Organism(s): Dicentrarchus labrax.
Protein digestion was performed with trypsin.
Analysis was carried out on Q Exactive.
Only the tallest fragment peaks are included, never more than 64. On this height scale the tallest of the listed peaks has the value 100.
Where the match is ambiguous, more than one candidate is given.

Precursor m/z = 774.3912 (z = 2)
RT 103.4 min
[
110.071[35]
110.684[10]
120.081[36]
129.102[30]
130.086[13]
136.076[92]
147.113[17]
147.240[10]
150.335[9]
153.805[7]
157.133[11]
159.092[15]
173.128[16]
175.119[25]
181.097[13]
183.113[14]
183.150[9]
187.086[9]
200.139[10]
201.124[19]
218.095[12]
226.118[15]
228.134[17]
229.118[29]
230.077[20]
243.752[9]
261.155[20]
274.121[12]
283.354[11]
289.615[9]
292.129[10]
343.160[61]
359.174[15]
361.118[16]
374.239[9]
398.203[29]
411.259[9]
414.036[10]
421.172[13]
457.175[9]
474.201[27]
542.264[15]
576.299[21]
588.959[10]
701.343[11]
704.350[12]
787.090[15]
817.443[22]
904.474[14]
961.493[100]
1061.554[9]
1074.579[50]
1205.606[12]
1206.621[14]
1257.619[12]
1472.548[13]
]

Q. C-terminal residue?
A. It is lysine (K).

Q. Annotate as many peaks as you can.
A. 147.113 -> y1 +K | 261.155 -> y2 +N | 374.239 -> y3 +L | 576.299 -> y5 +SD | 704.350 -> y6 +Q | 817.443 -> y7 +L | 904.474 -> y8 +S | 961.493 -> y9 +G | 1074.579 -> y10 +L | 229.118 -> b2 +LD | 343.160 -> b3 +N | 474.201 -> b4 +M | 129.102 -> y1-18 | 130.086 -> y1-17 | 457.175 -> b4-17 | 201.124 -> a2 | 359.174 -> int. NML | 361.118 -> int. DNM

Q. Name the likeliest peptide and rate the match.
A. LDNMLGSLQSDLNK, high, 99%

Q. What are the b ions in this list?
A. b2, b3 and b4.

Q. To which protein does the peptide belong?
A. Paxillin (LOC127376265, A0A8C4EWQ3), residues 269 to 282.

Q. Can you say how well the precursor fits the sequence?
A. The computed m/z is 774.3903; the error is therefore +1.1 ppm.